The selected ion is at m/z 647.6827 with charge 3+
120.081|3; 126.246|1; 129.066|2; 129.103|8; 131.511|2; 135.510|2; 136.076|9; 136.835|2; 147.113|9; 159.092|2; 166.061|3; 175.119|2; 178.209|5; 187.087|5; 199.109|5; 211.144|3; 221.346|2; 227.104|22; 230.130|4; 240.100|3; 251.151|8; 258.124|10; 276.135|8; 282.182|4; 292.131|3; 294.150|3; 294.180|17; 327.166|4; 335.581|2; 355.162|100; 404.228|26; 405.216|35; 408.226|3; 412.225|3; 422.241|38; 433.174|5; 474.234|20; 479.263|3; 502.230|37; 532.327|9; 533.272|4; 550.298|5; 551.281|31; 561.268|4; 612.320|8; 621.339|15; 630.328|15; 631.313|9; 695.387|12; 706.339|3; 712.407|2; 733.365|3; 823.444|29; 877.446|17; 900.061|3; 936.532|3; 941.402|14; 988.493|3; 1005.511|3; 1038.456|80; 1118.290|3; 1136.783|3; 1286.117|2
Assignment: IHPLAYQIQQQAAANFK (very high)
Error: -0.3 ppm | Bond coverage: 12 of 16 | Order not fixed by the main ion series: I1-H2, P3-A5
Ion assignments:
120.081|3 [Imm-F]; 126.246|1 [?]; 129.066|2 [?]; 129.103|8 [y1-H2O]; 131.511|2 [?]; 135.510|2 [?]; 136.076|9 [Imm-Y]; 136.835|2 [?]; 147.113|9 [y1]; 159.092|2 [?]; 166.061|3 [?]; 175.119|2 [?]; 178.209|5 [?]; 187.087|5 [?]; 199.109|5 [?]; 211.144|3 [?]; 221.346|2 [?]; 227.104|22 [?]; 230.130|4 [?]; 240.100|3 [?]; 251.151|8 [b2]; 258.124|10 [?]; 276.135|8 [?]; 282.182|4 [internal PLA]; 292.131|3 [?]; 294.150|3 [?]; 294.180|17 [y2]; 327.166|4 [?]; 335.581|2 [?]; 355.162|100 [?]; 404.228|26 [?]; 405.216|35 [internal YQI]; 408.226|3 [y3]; 412.225|3 [b7++]; 422.241|38 [?]; 433.174|5 [?]; 474.234|20 [?]; 479.263|3 [y4]; 502.230|37 [?]; 532.327|9 [b5]; 533.272|4 [y5-NH3]; 550.298|5 [y5]; 551.281|31 [y10-NH3++]; 561.268|4 [?]; 612.320|8 [?]; 621.339|15 [y6]; 630.328|15 [?]; 631.313|9 [?]; 695.387|12 [b6]; 706.339|3 [?]; 712.407|2 [?]; 733.365|3 [?]; 823.444|29 [b7]; 877.446|17 [y8]; 900.061|3 [?]; 936.532|3 [b8]; 941.402|14 [?]; 988.493|3 [y9-NH3]; 1005.511|3 [y9]; 1038.456|80 [?]; 1118.290|3 [?]; 1136.783|3 [?]; 1286.117|2 [?]

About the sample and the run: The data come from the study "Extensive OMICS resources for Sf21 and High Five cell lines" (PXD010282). Species listed for the study: Spodoptera frugiperda and Trichoplusia ni. Conditions of this sample: strain: High Five; material: cells; extract: tryptic peptides, high pH reversed-phase prefractionated; method: MaxQuant Andromeda peak list, HCD FTMS. Enzyme used for proteolysis: trypsin. Fragment peaks have been charge-reduced to 1+ wherever their charge could be determined.